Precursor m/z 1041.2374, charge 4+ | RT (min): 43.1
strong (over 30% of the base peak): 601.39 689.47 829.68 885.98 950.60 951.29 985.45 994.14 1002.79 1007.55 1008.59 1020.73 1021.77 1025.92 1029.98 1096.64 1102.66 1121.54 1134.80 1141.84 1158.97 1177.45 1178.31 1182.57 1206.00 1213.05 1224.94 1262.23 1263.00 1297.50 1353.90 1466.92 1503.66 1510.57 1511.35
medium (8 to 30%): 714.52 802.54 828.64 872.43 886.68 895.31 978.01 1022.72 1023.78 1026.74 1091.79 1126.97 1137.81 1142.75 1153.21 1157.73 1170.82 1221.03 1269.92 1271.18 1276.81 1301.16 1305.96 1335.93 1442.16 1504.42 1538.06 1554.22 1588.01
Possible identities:
* AC[+71.0371]LQNSAIIATPEQLQAAYEDGFHQC[+57.0215]DAGWLADQTVR, 35%
Annotated peaks:
| m/z | ion |
|---|---|
| 689.47 | y(6) |
| 802.54 | y(7) |
| 1134.80 | y(19) 2+ |
| 1206.00 | y(21) 2+ |
| 1269.92 | y(22) 2+ |
| 1503.66 | y(26) 2+ |
| 1002.79 | y(26) 3+ |
| 1158.97 | y(31) 3+ |
| 872.43 | b(8) |
| 985.45 | b(9) |
| 1157.73 | b(11) |
| 1029.98 | b(19) 2+ |
| 1588.01 | b(29) 2+ |

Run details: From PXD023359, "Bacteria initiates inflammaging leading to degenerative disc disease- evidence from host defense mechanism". organism=Homo sapiens. Sample details: clinical group: normal disc. enzyme=trypsin. Acquisition: CID on LTQ Orbitrap Velos. The fragment scans are low resolution (about ±0.5 m/z).